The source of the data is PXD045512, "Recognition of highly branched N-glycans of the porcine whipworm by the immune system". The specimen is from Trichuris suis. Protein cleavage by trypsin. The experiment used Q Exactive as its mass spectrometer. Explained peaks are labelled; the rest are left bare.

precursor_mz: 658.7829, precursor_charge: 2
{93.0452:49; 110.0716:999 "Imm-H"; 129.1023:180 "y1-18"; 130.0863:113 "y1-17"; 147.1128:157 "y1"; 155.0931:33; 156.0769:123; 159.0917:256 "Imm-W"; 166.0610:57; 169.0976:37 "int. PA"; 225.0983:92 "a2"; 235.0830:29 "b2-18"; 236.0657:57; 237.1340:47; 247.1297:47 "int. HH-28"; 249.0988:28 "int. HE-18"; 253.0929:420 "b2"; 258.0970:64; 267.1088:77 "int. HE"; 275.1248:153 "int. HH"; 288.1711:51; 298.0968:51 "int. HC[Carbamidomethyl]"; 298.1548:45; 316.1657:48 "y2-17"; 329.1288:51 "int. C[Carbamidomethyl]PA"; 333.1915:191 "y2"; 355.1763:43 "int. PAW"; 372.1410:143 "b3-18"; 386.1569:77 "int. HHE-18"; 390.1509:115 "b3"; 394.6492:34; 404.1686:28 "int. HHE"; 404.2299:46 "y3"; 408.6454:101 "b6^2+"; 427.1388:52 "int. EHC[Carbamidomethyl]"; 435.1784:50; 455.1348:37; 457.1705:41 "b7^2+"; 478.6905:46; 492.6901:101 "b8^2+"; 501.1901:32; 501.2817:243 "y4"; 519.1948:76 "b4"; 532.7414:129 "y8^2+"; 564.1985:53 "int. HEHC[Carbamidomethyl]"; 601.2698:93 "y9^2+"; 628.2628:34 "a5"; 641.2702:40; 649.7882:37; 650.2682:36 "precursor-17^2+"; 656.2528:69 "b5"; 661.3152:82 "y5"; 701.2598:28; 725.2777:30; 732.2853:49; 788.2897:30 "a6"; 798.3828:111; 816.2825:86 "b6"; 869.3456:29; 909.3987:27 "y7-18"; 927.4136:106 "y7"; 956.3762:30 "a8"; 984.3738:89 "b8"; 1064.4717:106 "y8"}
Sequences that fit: {"DHHEHC[Carbamidomethyl]PAWK": "high"}
Formula: C57H77N19O16S | Calculated monoisotopic mass: 1315.5516 Da | Intensity explained: 83% | Backbone bonds with an ion: 9 of 9 | Order not shown by the fragments: none